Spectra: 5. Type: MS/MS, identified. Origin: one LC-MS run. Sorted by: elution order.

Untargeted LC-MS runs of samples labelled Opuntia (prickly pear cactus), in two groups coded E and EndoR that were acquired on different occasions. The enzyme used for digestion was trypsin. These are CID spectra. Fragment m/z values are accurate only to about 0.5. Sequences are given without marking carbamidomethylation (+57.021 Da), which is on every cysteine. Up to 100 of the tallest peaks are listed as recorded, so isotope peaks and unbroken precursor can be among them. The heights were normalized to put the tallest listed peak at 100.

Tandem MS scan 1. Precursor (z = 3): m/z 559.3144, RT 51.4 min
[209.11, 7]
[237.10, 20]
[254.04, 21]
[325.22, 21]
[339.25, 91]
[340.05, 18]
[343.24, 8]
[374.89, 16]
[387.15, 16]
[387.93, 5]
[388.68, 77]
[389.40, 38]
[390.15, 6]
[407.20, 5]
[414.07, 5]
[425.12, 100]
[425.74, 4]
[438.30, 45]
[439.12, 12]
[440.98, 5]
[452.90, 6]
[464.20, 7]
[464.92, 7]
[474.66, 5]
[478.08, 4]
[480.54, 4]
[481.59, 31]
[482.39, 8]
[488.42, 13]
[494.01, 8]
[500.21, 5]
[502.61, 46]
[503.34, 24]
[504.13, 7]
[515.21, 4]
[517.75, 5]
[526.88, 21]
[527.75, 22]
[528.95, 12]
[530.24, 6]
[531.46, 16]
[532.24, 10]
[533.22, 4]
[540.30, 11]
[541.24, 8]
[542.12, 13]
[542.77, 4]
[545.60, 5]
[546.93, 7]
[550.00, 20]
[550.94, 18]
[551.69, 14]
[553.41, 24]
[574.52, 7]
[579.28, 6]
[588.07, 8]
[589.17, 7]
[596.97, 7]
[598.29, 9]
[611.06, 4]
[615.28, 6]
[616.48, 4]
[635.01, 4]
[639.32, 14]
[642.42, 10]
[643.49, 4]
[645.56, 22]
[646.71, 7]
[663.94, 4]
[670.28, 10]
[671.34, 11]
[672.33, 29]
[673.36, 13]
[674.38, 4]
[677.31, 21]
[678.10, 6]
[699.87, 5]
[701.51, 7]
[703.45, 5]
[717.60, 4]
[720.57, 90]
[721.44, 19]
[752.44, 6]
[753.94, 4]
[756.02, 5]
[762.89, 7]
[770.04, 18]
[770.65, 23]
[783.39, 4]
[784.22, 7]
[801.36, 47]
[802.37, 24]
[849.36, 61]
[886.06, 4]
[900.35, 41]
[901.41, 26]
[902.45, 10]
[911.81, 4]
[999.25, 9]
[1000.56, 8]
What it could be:
1. HVVFGHVVEGLDIVR [0.99]
Elemental formula: C77H122N22O20
Theoretical neutral mass: 1674.9206 Da
Share of listed intensity explained: 45%
Assignments:
* 209.11 = a2
* 237.10 = b2
* 339.25 = b6^2+
* 387.15 = y3
* 388.68 = b7^2+
* 438.30 = b8^2+
* 500.21 = y9^2+
* 502.61 = b9^2+
* 531.46 = b10^2+
* 540.30 = b5
* 553.41 = precursor-H2O^3+
* 598.29 = y5-NH3
* 615.28 = y5
* 645.56 = b12^2+
* 671.34 = y12^2+
* 672.33 = y6
* 673.36 = y6 isotope
* 677.31 = b6
* 720.57 = y13^2+
* 770.04 = y14^2+
* 801.36 = y7
* 802.37 = y7 isotope
* 900.35 = y8
* 901.41 = y8 isotope

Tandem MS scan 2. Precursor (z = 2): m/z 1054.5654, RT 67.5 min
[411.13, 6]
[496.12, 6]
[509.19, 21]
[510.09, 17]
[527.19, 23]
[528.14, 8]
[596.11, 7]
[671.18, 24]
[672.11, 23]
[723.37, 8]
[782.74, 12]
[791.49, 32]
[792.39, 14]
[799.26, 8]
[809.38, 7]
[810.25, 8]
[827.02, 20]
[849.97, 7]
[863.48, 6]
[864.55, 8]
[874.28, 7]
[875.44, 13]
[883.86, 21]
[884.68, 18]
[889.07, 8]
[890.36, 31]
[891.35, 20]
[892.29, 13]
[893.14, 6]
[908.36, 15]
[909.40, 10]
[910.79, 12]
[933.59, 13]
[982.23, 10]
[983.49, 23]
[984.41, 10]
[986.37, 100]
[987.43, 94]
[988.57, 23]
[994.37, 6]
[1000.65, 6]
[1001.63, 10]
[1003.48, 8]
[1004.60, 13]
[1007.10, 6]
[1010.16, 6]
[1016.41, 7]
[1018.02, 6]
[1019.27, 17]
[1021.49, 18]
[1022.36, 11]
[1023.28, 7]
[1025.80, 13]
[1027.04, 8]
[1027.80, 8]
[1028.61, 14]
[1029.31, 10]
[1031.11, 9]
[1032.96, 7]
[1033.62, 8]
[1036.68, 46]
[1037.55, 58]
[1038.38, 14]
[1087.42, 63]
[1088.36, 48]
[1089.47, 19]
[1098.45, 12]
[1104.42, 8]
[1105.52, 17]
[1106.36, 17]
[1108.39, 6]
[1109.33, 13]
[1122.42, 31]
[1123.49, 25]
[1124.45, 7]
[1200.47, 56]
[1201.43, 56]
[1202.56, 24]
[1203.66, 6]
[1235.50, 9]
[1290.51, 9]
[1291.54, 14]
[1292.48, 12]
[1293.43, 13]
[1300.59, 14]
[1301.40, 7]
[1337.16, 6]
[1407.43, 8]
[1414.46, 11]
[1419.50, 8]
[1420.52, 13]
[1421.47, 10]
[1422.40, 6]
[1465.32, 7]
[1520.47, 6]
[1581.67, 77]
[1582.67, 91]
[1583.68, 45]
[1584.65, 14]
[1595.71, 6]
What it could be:
1. ELVNAPANVLTPEALAAEASK [0.99]
Elemental formula: C92H154N24O32
Theoretical neutral mass: 2107.1161 Da
Share of listed intensity explained: 47%
Assignments:
* 509.19 = b5-H2O
* 527.19 = b5
* 528.14 = b5 isotope
* 596.11 = a6
* 791.49 = y16^2+
* 809.38 = b8
* 827.02 = y17^2+
* 883.86 = y18^2+
* 890.36 = b9-H2O
* 908.36 = b9
* 909.40 = b9 isotope
* 933.59 = y19^2+
* 986.37 = y10
* 1003.48 = b10-H2O
* 1021.49 = b10
* 1022.36 = b10 isotope
* 1087.42 = y11
* 1088.36 = y11 isotope
* 1104.42 = b11-H2O
* 1105.52 = b11-NH3
* 1122.42 = b11
* 1123.49 = b11 isotope
* 1200.47 = y12
* 1201.43 = b12-H2O
* 1202.56 = b12-H2O isotope
* 1419.50 = b14
* 1581.67 = y16
* 1582.67 = y16 isotope

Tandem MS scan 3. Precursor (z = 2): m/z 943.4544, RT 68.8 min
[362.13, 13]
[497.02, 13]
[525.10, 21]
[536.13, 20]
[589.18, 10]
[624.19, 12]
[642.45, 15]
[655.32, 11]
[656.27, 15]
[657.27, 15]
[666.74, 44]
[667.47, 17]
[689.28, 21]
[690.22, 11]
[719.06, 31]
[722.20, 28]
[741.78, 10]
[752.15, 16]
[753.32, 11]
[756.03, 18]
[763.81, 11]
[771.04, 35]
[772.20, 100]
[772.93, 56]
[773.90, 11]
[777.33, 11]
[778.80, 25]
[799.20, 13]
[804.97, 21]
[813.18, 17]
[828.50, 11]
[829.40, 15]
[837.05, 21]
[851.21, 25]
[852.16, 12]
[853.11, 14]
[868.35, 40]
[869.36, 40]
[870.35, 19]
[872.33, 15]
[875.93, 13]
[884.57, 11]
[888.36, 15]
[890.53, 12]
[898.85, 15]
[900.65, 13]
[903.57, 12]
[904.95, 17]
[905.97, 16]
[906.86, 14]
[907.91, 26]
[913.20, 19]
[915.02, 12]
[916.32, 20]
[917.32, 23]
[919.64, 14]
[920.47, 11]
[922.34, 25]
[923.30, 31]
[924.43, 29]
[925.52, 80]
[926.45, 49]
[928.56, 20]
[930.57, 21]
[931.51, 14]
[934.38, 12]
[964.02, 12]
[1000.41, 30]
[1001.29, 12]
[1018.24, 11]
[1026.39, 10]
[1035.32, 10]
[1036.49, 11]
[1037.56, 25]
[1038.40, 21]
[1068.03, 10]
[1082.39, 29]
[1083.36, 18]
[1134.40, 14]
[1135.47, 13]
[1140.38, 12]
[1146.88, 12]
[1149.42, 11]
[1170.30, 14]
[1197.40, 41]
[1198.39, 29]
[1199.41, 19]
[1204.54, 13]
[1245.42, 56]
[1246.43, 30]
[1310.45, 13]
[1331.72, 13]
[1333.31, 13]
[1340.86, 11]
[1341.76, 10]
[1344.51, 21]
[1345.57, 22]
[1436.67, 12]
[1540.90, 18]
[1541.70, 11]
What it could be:
1. LFEADIGCEVYNLGTGK [0.90]
Elemental formula: C83H128N20O28S
Theoretical neutral mass: 1884.8928 Da
Share of listed intensity explained: 10%
Assignments:
* 362.13 = y4 or a3
* 589.18 = y6
* 689.28 = b6
* 690.22 = b6 isotope
* 888.36 = b8-H2O
* 934.38 = precursor-H2O^2+
* 1035.32 = b9
* 1134.40 = b10
* 1140.38 = y10
* 1197.40 = y11
* 1198.39 = y11 isotope
* 1310.45 = y12

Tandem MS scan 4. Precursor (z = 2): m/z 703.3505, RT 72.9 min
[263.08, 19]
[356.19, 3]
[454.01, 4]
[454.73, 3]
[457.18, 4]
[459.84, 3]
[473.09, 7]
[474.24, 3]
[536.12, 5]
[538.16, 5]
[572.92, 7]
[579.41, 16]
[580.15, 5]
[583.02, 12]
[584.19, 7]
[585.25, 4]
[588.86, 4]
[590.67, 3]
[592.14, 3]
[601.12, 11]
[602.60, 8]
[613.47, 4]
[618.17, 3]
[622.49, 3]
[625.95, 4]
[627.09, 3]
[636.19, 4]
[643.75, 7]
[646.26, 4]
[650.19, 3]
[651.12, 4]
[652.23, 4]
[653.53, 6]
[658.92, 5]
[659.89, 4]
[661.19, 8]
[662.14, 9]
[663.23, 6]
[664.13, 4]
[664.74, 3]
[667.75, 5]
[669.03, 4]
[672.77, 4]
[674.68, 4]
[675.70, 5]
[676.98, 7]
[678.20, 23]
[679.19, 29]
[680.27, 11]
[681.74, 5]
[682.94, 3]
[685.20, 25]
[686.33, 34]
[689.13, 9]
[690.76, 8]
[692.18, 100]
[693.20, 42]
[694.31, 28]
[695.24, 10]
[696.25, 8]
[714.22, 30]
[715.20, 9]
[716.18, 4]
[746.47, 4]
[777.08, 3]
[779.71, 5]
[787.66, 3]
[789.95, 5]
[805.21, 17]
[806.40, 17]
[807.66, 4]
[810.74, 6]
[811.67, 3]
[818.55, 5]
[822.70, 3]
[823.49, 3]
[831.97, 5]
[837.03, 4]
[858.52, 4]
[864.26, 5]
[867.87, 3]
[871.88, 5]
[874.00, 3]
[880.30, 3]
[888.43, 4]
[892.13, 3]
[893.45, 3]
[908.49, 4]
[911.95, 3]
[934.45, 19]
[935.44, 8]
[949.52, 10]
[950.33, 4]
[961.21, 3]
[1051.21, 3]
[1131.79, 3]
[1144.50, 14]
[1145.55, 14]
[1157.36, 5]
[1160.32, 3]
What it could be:
1. NQLTGSIPDSFGGL [0.99]
Elemental formula: C61H96N16O22
Theoretical neutral mass: 1404.6885 Da
Share of listed intensity explained: 28%
Assignments:
* 457.18 = b4
* 583.02 = b6-H2O
* 601.12 = b6
* 692.18 = y7
* 693.20 = y7 isotope
* 714.22 = b7
* 715.20 = b7 isotope
* 805.21 = y8
* 949.52 = y10
* 950.33 = y10 isotope

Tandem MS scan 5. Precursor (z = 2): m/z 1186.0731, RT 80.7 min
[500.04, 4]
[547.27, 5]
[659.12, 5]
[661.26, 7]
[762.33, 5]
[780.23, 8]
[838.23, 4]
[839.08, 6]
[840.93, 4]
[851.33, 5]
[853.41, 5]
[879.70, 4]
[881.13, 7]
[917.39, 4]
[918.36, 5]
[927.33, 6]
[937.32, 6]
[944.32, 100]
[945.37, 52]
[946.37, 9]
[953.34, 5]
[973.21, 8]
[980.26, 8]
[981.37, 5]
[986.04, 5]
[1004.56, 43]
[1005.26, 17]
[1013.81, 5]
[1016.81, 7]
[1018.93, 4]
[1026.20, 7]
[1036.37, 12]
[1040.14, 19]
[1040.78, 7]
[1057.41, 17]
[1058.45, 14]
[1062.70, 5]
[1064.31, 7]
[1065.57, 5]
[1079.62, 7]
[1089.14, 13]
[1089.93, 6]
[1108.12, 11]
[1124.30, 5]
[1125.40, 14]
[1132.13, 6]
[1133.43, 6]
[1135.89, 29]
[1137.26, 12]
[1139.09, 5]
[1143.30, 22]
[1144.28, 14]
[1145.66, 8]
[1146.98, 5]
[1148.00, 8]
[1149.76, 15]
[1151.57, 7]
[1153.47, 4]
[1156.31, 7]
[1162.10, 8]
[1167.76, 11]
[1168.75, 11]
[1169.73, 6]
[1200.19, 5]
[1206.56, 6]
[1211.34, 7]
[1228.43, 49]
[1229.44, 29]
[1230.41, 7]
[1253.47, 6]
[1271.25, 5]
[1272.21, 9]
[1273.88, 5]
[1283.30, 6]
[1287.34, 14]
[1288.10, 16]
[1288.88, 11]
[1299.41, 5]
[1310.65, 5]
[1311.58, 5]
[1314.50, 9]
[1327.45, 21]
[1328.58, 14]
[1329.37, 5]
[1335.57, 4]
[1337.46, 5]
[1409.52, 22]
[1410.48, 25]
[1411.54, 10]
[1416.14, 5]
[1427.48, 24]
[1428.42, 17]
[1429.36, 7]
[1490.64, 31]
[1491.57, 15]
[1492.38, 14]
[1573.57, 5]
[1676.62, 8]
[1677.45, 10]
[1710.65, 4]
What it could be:
1. EYAPSFSVYVGNLPWNVDSAR [0.99]
Elemental formula: C109H155N27O33
Theoretical neutral mass: 2370.1281 Da
Share of listed intensity explained: 54%
Assignments:
* 547.27 = y5
* 661.26 = y6
* 927.33 = y8-NH3
* 944.32 = y8
* 945.37 = y8 isotope
* 1004.56 = y18^2+
* 1026.20 = b9-H2O
* 1040.14 = y19^2+
* 1057.41 = y9
* 1058.45 = y9 isotope
* 1125.40 = b10-H2O
* 1143.30 = b10
* 1144.28 = b10 isotope
* 1153.47 = y10-H2O
* 1211.34 = y11-NH3
* 1228.43 = y11
* 1229.44 = y11 isotope
* 1314.50 = b12
* 1327.45 = y12
* 1328.58 = y12 isotope
* 1409.52 = b13-H2O
* 1410.48 = b13-NH3
* 1411.54 = b13-NH3 isotope
* 1427.48 = b13
* 1428.42 = b13 isotope
* 1490.64 = y13
* 1491.57 = y13 isotope
* 1676.62 = y15
* 1710.65 = b15